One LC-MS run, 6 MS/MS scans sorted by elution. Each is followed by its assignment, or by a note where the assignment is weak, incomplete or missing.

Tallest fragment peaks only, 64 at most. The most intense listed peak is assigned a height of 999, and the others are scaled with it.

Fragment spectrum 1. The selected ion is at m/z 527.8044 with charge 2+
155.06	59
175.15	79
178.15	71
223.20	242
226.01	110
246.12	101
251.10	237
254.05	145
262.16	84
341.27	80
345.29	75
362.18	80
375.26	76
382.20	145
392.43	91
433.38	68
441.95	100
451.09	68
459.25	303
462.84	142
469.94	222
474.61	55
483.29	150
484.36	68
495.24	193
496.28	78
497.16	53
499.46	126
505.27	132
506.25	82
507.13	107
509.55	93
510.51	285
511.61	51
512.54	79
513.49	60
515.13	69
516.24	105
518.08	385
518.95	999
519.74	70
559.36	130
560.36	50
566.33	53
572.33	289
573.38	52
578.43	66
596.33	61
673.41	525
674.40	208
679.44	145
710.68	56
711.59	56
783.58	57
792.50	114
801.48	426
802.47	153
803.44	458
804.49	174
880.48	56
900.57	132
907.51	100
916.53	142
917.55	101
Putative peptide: GPVQTINVAR, 99%
Modified residues: none; Precursor error: +1.1 ppm
Fragment annotation:
- y1+, 175.15
- y2+, 246.12
- y3+, 345.29
- y4+, 459.25
- y5+, 572.33
- y6+, 673.41
- y7+, 801.48
- y8+, 900.57
- y9++, 499.46
- b2+, 155.06
- b3+, 254.05
- b4+, 382.20
- b5+, 483.29
- b6+, 596.33
- b9+, 880.48
- y7-H2O+, 783.58
- b6-H2O+, 578.43
- b8-NH3+, 792.50
- p-H2O++, 518.95
- y5+ M+1, 573.38
- y6+ M+1, 674.40
- y7+ M+1, 802.47

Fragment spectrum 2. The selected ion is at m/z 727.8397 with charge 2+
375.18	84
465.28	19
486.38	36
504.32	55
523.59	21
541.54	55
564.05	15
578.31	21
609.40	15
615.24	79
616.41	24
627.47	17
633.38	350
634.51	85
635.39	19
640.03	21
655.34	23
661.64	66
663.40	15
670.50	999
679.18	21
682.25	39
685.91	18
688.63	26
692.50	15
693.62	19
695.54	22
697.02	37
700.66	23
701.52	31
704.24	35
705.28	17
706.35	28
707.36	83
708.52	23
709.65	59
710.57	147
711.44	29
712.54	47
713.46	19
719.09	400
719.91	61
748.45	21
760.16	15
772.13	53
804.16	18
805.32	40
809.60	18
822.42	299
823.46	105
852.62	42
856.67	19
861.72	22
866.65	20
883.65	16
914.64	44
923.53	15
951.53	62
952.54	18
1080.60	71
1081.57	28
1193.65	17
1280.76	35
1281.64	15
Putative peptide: no peptide assigned

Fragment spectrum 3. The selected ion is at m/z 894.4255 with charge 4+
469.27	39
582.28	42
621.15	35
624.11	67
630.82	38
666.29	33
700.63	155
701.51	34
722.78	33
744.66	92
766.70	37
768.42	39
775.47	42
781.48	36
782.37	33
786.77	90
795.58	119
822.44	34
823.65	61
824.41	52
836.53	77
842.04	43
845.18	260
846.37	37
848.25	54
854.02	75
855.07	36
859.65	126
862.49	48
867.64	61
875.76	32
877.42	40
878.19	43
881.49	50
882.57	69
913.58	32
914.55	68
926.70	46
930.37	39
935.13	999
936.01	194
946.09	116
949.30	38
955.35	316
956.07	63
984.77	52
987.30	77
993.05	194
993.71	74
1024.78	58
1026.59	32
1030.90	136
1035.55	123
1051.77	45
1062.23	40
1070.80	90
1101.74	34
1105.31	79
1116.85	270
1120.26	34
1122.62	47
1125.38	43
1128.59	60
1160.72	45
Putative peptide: unassigned

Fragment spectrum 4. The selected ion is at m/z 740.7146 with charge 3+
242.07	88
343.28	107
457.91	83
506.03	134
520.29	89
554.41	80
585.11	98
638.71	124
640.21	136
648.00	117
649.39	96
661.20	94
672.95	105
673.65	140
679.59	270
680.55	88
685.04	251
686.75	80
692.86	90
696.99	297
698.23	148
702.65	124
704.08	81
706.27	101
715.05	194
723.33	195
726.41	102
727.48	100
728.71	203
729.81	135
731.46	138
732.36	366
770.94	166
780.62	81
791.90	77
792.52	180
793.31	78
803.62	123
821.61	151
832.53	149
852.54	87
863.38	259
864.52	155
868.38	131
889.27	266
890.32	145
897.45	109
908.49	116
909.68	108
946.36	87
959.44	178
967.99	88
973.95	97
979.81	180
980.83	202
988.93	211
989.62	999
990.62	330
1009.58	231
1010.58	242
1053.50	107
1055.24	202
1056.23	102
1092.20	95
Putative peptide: RLQLVELYN[Deamidated]NLAMEEVER, 20%; or RLQLVELYNN[Deamidated]LAMEEVER, 15%
Positional isomers that this scan does not fully resolve.
Fragment annotation under the best match:
- y5+, 661.20
- y6+, 792.52
- y7+, 863.38
- y11++, 685.04
- b7+, 852.54
- b11++, 679.59
- b12++, 715.05
- b13++, 780.62
- y12-H2O++, 732.36
- y8-NH3+ or b16++, 959.44
- y7+ M+1, 864.52

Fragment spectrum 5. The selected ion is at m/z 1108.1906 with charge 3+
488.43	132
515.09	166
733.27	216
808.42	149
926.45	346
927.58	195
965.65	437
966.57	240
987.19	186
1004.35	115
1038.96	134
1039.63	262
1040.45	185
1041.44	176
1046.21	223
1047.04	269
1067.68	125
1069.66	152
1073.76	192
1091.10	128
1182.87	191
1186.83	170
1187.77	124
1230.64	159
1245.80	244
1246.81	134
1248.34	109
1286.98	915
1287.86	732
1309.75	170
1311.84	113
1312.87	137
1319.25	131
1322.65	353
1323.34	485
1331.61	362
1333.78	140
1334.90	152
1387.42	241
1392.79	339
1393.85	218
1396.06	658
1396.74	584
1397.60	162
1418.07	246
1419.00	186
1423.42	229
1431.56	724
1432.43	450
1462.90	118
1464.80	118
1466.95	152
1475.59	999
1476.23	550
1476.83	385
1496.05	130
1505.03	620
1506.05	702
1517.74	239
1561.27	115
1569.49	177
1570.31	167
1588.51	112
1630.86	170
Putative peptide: NAQFAFAPIREFPN[Deamidated]QQEFFLGEHDDPEK, 45%; or NAQFAFAPIREFPNQQ[Deamidated]EFFLGEHDDPEK, 20%; or NAQFAFAPIREFPNQ[Deamidated]QEFFLGEHDDPEK, 20%
Positional isomers that this scan does not fully resolve.
Fragment annotation under the best match:
- y4+, 488.43
- y8+, 926.45
- y10+, 1186.83
- y11+, 1333.78
- y12+, 1462.90
- y21++, 1286.98
- y22++, 1322.65
- y23++, 1396.06
- y24++, 1431.56
- y25++, 1505.03
- y26++, 1569.49
- b11+, 1245.80
- b12+, 1392.79
- b25++, 1475.59
- y23-H2O++, 1387.42
- b25-H2O++, 1466.95
- y9+ or y17++, 1039.63
- y8+ M+1, 927.58
- y10+ M+1, 1187.77
- b11+ M+1, 1246.81
- b12+ M+1, 1393.85

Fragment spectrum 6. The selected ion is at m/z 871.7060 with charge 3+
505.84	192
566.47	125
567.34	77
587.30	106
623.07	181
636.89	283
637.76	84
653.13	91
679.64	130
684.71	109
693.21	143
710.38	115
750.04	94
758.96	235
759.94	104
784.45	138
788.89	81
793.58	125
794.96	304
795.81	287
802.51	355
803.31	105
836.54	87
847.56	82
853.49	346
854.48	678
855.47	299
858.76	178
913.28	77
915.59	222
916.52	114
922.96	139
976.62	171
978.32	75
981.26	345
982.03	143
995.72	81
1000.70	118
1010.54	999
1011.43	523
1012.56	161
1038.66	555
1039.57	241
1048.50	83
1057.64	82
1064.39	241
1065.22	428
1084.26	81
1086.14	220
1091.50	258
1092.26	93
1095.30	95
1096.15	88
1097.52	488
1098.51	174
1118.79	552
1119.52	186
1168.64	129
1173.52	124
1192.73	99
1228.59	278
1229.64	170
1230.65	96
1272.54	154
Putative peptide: no peptide assigned

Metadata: Organism(s): Trypanosoma brucei brucei TREU927. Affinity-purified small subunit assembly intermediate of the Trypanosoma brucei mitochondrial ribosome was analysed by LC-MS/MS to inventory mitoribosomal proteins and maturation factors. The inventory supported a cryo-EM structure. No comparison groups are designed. Experimental condition: strain: TREU927; material: affinity-purified mitoribosomal small subunit assembly intermediate. Proteins were subjected to digestion with trypsin. The data come from LTQ Orbitrap Elite. Low-resolution MS/MS; allow 0.5 m/z on fragment masses.